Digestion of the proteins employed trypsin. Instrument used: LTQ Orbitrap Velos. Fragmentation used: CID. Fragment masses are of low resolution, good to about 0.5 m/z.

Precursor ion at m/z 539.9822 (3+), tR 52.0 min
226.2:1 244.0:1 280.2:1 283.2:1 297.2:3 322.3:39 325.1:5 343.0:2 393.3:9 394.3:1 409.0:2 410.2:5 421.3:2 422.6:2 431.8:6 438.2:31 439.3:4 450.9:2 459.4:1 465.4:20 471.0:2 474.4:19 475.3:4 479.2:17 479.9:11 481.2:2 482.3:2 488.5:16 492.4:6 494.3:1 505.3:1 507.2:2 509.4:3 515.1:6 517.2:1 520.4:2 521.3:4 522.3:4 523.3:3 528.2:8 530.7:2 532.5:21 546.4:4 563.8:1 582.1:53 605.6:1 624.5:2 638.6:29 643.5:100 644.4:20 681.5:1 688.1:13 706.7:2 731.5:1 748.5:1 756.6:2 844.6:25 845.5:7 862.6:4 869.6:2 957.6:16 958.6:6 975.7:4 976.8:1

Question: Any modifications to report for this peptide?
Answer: No modification to report.

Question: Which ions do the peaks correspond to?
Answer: 322.3 [y7²⁺], 325.1 [b3-H2O], 343.0 [b3], 431.8 [b8²⁺], 438.2 [b4-H2O], 479.2 [b9-H2O²⁺], 488.5 [b9²⁺], 532.5 [y11²⁺], 546.4 [y6], 582.1 [y12²⁺], 638.6 [y13²⁺], 643.5 [y7], 644.4 [y7 iso1], 688.1 [y14²⁺], 844.6 [b8-H2O], 845.5 [b8-H2O iso1], 862.6 [b8], 869.6 [y9], 957.6 [b9-H2O], 958.6 [b9-H2O iso1], 975.7 [b9], 976.8 [b9 iso1]

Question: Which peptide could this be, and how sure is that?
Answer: ENVIVGHLIPAGTGLK (99%)

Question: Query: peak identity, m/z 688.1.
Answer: The peak at m/z 688.1 is assigned to y14²⁺, which represents the last 14 residues (VIVGHLIPAGTGLK), charge 2+.